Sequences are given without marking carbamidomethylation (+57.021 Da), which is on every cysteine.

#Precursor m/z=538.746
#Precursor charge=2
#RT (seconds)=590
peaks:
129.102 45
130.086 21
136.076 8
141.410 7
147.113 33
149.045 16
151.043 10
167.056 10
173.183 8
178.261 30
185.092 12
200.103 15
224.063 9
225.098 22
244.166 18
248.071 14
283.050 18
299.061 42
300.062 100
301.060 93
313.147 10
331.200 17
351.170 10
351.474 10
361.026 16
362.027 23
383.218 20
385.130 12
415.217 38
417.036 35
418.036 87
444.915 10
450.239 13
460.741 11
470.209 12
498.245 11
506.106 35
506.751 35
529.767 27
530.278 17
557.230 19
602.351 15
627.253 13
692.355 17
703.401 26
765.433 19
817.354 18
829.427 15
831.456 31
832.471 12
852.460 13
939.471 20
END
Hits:
#1 SCHLEVGM[+15.9949]K (confidence 99%)
PTMs: oxidation on M8 | Elemental formula: C43H73N13O15S2 | Intensity explained: 22% | Backbone bonds with an ion: 5 of 8 | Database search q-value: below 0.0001 | Protein match: Large ribosomal subunit protein bL9m (Mrpl9, Q99N94) | Protein positions: 166-174 | Neutral mass: 1075.477 Da | Order not fixed by the main ion series: S1-C2, L4-E5, G7-M8
Peak labels: 129.102 y_1-H2O | 130.086 y_1-NH3 | 147.113 y_1 | 248.071 b_2 | 351.170 y_3 | 383.218 y_7-CH4SO++ | 385.130 b_3 | 415.217 y_7++ | 450.239 y_4 | 506.751 precursor-CH4SO++ | 627.253 b_5 | 829.427 y_7
Likely interfering peptide: SGTGATATVSPK/2 at m/z 538.78, with 244.166 y_2 | 331.200 y_3 | 602.351 y_6 | 703.401 y_7 | 831.456 y_9

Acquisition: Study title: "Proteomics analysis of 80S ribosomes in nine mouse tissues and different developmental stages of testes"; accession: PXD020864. Source species: Mus musculus. Conditions of this sample: material: kidney; time: adult; extract: 80S ribosome (monosome) proteins. The protease used was trypsin. Instrument used: Orbitrap Fusion Lumos. Fragmentation used: HCD.